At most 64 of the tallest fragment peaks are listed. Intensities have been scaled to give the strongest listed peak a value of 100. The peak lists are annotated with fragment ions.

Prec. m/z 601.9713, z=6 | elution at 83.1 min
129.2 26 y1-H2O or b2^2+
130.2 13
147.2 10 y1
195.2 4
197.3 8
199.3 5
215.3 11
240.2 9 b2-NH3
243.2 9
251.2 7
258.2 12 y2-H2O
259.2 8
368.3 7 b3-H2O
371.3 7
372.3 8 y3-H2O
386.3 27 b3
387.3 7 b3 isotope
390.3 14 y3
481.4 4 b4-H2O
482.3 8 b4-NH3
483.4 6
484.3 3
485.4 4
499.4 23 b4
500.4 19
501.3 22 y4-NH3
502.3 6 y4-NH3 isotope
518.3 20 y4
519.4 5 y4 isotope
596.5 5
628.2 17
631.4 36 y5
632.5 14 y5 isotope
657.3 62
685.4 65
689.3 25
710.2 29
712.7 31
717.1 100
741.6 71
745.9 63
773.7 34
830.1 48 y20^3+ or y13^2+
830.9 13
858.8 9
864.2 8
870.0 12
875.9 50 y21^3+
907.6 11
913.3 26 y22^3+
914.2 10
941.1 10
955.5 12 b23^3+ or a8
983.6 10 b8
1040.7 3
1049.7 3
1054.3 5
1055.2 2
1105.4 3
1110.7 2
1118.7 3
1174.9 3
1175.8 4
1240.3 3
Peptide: KQELEEILHDLESRVEEEEERNQILQNEK, confident, 99%
Modifications: none
Explained intensity: 36%
Bonds covered: 8 of 28
Taxon: Mus musculus
Residues whose order the peaks leave open: K1-E3, E5-I7, H9-I24, N27-E28

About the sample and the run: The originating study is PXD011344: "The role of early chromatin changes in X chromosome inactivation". The sample was prepared from Mus musculus. Experimental condition: strain: TX1072 female embryonic stem cell line or derived clone; material: embryonic stem cell nuclear extract; extract: anti-FLAG immunoprecipitation, on-bead digest. Peptides were produced with trypsin as the protease. Which instrument and fragmentation? Orbitrap Fusion and HCD. Low-resolution MS/MS; allow 0.5 m/z on fragment masses.